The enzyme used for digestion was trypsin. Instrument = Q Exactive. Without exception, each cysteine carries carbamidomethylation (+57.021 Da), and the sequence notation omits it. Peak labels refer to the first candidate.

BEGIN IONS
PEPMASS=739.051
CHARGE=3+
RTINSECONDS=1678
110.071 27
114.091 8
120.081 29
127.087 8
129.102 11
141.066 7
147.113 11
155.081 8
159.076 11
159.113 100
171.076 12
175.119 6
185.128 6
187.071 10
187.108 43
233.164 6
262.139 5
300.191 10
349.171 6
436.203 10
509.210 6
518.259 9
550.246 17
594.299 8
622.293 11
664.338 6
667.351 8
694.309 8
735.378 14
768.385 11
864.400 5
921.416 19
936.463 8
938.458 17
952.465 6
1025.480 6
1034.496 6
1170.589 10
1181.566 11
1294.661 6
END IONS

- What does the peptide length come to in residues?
  Residue count: 21.

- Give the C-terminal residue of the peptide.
  K, lysine.

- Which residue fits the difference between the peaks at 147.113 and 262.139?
  The interval measures 115.026 and matches aspartate (D), residue mass 115.027.

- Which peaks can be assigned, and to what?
  147.113 y1 +K, 262.139 y2 +D, 349.171 y3 +S, 436.203 y4 +S, 550.246 y5 +N, 864.400 y8 +SNI, 1294.661 y12, 187.108 b2 +SV, 300.191 b3 +L, 129.102 y1-H2O, 159.113 a2, 159.076 int(AD-CO), 185.128 int(LA), 187.071 int(AD), 110.071 immonium H, 120.081 immonium F

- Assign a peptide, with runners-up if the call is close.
  SVLAADNHLIFIGSNINSSDK (99%)

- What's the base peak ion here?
  The peak at m/z 159.113 comes from a2, that is, the first 2 residues (SV), charge 1+, minus CO.